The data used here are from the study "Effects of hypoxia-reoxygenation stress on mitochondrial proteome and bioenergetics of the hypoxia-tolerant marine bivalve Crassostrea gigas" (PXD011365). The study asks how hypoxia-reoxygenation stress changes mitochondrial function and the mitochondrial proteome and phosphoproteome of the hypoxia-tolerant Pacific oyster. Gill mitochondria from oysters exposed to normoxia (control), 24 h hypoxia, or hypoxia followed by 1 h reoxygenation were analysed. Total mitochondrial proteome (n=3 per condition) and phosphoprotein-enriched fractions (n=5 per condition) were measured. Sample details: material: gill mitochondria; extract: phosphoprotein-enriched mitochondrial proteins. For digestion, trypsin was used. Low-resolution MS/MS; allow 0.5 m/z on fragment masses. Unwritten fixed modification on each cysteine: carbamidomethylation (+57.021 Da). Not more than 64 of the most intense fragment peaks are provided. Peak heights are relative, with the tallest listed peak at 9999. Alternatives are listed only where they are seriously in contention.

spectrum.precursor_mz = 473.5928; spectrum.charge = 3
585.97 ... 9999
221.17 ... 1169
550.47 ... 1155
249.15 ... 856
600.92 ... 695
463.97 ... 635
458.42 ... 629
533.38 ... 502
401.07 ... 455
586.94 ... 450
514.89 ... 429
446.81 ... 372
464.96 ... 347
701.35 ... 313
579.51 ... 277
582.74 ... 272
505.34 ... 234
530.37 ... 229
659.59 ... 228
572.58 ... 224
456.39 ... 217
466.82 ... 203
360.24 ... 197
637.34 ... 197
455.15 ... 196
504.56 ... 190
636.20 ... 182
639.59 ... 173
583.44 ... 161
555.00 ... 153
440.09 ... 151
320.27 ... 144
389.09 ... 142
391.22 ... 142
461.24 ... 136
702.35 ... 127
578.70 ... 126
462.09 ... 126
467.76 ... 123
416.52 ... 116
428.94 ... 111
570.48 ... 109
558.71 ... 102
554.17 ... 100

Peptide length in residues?
Peptide length = 13 residues.

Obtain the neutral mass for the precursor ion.
1417.757 Da, calculated as (m/z − 1.00728) × 3.

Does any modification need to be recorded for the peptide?
No, none to report.

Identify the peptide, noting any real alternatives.
TFAALPSEELGKR
Confidence: 99%
Other candidates: none

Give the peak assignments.
458.42 y8^2+, 514.89 y9^2+, 550.47 y10^2+, 585.97 y11^2+, 659.59 y12^2+, 249.15 b2, 530.37 b10^2+, 456.39 y4-NH3, 221.17 a2

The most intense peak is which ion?
Assignment for m/z 585.97: y11^2+, i.e. the last 11 residues (AALPSEELGKR), charge 2+.

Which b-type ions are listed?
b2 and b10.